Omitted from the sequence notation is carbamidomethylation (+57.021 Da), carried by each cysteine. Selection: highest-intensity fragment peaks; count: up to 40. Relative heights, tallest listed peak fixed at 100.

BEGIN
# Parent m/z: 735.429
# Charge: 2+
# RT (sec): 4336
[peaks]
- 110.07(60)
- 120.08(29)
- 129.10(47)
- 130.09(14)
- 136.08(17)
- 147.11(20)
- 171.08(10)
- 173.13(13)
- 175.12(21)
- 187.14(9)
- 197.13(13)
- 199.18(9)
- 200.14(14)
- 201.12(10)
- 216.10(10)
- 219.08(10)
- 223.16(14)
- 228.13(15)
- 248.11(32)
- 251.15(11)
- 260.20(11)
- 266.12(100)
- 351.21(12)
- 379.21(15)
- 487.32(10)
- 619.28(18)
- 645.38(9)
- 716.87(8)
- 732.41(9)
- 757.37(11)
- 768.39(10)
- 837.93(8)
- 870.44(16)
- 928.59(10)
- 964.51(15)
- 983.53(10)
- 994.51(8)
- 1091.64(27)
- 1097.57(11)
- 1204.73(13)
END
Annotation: 110.07 is imm H, 129.10 is y1-H2O, 130.09 is y1-NH3, 136.08 is imm Y, 147.11 is y1, 200.14 is internal IN-CO, 216.10 is internal NT, 223.16 is internal HI-CO, 228.13 is internal IN, 248.11 is b3-H2O, 251.15 is internal HI, 260.20 is y2, 266.12 is b3, 351.21 is a4, 379.21 is b4, 487.32 is y4, 757.37 is b7, 870.44 is b8, 928.59 is y8, 983.53 is b9, 1091.64 is y9, 1097.57 is b10, 1204.73 is y10
Peptide: GAHIYNTLINLIK (confidence 99%)
Modified residues: none; Chemical formula: C68H112N18O18; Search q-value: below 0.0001; From protein: threonine--tRNA ligase (DPMN_048285, A0A9D4DAY6); Location: 323-335; Order taken from the database: G1-H3, N6-T7

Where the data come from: The origin of the sample is Dreissena polymorpha. Digestion: trypsin. MS/MS acquired on Q Exactive.